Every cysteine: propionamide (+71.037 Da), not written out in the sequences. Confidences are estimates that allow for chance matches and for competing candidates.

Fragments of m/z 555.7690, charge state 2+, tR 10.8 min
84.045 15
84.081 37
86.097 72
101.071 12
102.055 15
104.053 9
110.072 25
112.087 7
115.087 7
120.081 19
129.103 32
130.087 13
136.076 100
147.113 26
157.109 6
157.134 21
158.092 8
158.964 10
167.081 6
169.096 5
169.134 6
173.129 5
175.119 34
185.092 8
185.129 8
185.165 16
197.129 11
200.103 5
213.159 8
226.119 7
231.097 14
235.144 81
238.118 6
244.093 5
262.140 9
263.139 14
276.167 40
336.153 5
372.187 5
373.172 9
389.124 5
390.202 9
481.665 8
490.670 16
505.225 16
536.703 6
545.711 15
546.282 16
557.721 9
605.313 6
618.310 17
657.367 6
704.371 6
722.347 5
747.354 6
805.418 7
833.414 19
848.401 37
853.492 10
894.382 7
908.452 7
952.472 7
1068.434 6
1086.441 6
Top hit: YVTEIDQDK, very strong
Modified residues: none
Error: -0.6 ppm
Intensity explained: 55%
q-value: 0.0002
Source protein: Filamin-A (FLNA, P21333)
Taxon: Homo sapiens
Marked peaks: [(136.076, "imm(Y)"), (235.144, "a2"), (86.097, "imm(L/I)"), (848.401, "y7"), (84.081, "imm(K-NH3)"), (129.103, "y1-H2O"), (147.113, "y1"), (618.310, "y5"), (505.225, "y4"), (84.045, "imm(E-H2O)"), (102.055, "imm(E)"), (263.139, "b2"), (231.097, "int. TE"), (130.087, "y1-NH3"), (101.071, "imm(Q)"), (373.172, "y3-NH3"), (262.140, "y2"), (390.202, "y3"), (747.354, "y6"), (244.093, "int. DQ"), (372.187, "y3-H2O")]

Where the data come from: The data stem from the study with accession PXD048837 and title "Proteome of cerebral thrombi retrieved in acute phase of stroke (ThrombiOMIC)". The specimen is from Homo sapiens. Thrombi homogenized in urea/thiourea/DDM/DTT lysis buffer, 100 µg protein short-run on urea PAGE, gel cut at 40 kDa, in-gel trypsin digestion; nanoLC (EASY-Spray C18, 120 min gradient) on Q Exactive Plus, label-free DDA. Experimental condition: material: cerebral thrombus; clinical group: acute ischemic stroke with large vessel occlusion; treatment: mechanical thrombectomy; extract: gel portion 130-40 kDa, in-gel tryptic digest. The sample was digested using trypsin. For these spectra the fragmentation method was HCD.